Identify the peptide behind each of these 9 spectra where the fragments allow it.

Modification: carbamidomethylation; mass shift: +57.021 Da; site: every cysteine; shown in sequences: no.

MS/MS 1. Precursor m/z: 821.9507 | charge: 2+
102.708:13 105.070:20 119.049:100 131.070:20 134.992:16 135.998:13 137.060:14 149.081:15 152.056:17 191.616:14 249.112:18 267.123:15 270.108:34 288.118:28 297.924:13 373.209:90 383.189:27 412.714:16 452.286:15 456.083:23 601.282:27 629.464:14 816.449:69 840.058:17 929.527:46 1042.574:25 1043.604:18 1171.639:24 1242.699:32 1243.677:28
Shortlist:
1. DATLAELIGATTLPEK, probability 90%
Precursor error: +2.6 ppm
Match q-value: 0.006
Annotation: 373.209 y3, 816.449 y8, 929.527 y9, 1171.639 y11, 1242.699 y12, 288.118 b3, 601.282 b6, 270.108 b3-H2O, 383.189 b4-H2O

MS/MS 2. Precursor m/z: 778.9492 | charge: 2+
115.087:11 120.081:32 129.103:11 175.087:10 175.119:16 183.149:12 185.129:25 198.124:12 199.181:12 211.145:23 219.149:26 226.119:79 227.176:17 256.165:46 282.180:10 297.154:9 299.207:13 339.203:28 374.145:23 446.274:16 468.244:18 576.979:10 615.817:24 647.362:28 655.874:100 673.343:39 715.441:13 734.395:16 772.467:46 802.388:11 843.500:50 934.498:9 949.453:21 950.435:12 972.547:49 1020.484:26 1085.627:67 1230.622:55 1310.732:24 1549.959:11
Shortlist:
1. FVPQLEAGGLVISAR, probability 90%
Precursor error: +7.5 ppm
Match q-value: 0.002
Annotation: 175.119 y1, 446.274 y4, 715.441 y7, 772.467 y8, 843.500 y9, 972.547 y10, 1085.627 y11, 1310.732 y13, 655.874 y13²⁺, 647.362 y13-NH3²⁺, 219.149 a2, 198.124 int(PQ-CO), 226.119 int(PQ), 339.203 int(PQL), 468.244 int(PQLE), 120.081 imm. F

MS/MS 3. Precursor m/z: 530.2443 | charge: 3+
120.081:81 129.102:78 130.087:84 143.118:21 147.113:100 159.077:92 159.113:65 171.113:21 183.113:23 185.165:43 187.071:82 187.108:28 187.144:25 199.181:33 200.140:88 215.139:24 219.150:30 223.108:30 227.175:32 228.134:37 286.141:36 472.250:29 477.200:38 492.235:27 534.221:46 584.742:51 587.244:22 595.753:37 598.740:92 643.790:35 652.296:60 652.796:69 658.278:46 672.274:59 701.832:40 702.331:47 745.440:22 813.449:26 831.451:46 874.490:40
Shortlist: no reliable match

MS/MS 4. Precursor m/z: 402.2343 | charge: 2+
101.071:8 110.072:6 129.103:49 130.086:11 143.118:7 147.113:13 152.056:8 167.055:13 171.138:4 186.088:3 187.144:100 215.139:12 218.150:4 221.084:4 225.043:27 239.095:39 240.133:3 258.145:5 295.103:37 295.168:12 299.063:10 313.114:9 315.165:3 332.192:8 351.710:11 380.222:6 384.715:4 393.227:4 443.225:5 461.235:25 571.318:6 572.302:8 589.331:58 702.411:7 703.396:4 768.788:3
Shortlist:
1. TLKEGQK, probability 95%
Precursor error: -1.0 ppm
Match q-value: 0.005
Annotation: 147.113 y1, 332.192 y3, 461.235 y4, 589.331 y5, 295.168 y5²⁺, 702.411 y6, 351.710 y6²⁺, 215.139 b2, 129.103 y1-H2O, 130.086 y1-NH3, 258.145 y2-NH3, 315.165 y3-NH3, 443.225 y4-H2O, 571.318 y5-H2O, 572.302 y5-NH3, 187.144 a2, 393.227 parent-H2O²⁺, 186.088 int(GQ), 101.071 imm. Q

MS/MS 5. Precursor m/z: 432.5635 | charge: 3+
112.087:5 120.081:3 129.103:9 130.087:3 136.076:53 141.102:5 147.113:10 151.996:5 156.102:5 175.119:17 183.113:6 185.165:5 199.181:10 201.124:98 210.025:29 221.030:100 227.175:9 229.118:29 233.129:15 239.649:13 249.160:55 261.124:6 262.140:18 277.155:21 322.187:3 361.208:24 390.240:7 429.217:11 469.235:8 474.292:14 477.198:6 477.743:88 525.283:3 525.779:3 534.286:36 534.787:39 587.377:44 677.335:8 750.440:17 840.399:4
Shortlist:
1. DILPYTDFRR, probability 95%
Precursor error: +1.3 ppm
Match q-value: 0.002
Annotation: 175.119 y1, 239.649 y3²⁺, 429.217 y6²⁺, 477.743 y7²⁺, 534.286 y8²⁺, 229.118 b2, 677.335 y5-NH3, 840.399 y6-NH3, 469.235 y7-NH3²⁺, 525.283 y8-H2O²⁺, 201.124 a2, 199.181 int(IL-CO), 227.175 int(IL), 233.129 int(PY-CO), 261.124 int(PY), 477.198 int(PYTD), 112.087 imm. R-NH3, 120.081 imm. F, 136.076 imm. Y, 534.787 y8²⁺ M+1

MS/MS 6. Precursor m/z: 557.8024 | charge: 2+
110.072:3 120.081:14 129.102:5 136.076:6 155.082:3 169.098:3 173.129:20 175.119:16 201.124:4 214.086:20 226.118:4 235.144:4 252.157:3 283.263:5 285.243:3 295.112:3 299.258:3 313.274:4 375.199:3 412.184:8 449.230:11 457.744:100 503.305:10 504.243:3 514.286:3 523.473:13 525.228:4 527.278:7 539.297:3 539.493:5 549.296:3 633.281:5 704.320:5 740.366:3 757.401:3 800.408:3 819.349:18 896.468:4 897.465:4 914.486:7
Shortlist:
1. SLPGAADATRR, probability 80%
Annotation: 175.119 y1, 503.305 y4, 914.486 y9, 457.744 y9²⁺, 514.286 y10²⁺, 201.124 b2, 800.408 y8-NH3, 896.468 y9-H2O, 449.230 y9-NH3²⁺, 173.129 a2, 155.082 int(PG), 226.118 int(PGA), 412.184 int(PGAAD), 897.465 y9-H2O M+1

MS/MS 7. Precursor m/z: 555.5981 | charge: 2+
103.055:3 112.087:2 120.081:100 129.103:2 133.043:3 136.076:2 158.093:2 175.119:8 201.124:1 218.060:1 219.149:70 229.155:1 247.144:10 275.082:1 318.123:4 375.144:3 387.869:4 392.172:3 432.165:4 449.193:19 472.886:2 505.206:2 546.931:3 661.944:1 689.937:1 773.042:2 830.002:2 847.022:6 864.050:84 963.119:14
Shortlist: no peptide assigned

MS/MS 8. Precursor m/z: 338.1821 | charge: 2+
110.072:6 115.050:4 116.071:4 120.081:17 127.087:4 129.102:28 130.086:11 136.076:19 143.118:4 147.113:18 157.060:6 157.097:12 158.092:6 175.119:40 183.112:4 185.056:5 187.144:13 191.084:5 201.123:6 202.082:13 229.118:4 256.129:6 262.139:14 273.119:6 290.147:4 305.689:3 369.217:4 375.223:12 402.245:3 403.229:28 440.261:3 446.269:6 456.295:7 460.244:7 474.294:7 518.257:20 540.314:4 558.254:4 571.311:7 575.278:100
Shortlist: none found

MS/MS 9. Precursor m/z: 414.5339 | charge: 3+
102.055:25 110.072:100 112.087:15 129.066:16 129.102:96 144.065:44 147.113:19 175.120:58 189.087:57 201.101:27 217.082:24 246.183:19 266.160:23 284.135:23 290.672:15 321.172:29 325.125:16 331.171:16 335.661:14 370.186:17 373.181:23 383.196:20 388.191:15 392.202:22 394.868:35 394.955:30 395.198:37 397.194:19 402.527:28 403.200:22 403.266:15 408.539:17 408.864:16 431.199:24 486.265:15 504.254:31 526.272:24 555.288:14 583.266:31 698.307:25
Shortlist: unknown

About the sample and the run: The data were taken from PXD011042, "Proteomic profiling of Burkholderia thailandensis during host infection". The study's record names Homo sapiens and Burkholderia thailandensis. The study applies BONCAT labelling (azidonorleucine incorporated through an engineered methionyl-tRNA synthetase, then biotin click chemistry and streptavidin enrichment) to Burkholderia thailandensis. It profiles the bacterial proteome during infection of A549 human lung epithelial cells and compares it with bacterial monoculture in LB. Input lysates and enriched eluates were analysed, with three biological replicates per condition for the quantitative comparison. Click reaction with biotin-alkyne and streptavidin enrichment; short SDS-PAGE lane cut into 10 bands, in-gel trypsin digestion; nanoLC C18 coupled to Q Exactive, data-dependent top-15, label-free spectral counting. The digest was prepared with trypsin. Measurements were performed with Q Exactive as the instrument.